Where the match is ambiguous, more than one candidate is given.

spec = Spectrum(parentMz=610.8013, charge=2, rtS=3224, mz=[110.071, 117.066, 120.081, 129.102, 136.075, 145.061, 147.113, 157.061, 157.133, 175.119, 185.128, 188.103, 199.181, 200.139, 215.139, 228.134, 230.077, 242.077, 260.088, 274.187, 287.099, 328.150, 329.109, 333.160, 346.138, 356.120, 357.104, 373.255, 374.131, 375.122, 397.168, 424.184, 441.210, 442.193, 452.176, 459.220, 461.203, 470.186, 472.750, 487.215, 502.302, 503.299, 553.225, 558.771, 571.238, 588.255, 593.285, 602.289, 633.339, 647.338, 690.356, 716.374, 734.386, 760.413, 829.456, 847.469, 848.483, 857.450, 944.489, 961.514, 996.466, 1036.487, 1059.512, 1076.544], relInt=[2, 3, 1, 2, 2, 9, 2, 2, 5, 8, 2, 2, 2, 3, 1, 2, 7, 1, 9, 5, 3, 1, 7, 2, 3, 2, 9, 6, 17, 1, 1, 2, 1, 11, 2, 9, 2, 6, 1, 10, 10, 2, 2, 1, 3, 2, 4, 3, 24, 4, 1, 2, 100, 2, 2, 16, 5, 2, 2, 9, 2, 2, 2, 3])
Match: SGDNITMEVVR
Conf.: 50%
Next best: SGDNLTMEVVR - 50%
Ions assigned under the best match: y1 (175.119), y2 (274.187), y3 (373.255), y4 (502.302), y5 (633.339), y6 (734.386), y7 (847.469), y8 (961.514), y9 (1076.544), b2 (145.061), b3 (260.088), b4 (374.131), b5 (487.215), y6-18 (716.374), y7-18 (829.456), y8-17 (944.489), y8-17^2+ (472.750), y9-17 (1059.512), y10-17^2+ (558.771), b3-18 (242.077), b4-18 (356.120), b4-17 (357.104), b5-17 (470.186), b6-17 (571.238), a2 (117.066), a4 (346.138), a5 (459.220), precursor-17^2+ (602.289), internal NI-28 (200.139), internal IT (215.139), internal NI (228.134), internal DN (230.077), internal GDN (287.099)

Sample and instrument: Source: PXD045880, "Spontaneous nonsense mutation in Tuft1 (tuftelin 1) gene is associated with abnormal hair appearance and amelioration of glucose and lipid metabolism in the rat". The sample originates from Rattus norvegicus. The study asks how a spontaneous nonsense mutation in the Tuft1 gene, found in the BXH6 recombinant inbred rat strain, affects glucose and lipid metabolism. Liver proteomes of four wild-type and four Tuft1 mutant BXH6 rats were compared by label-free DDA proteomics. Enzyme: trypsin. Setup: Orbitrap Exploris 480, HCD.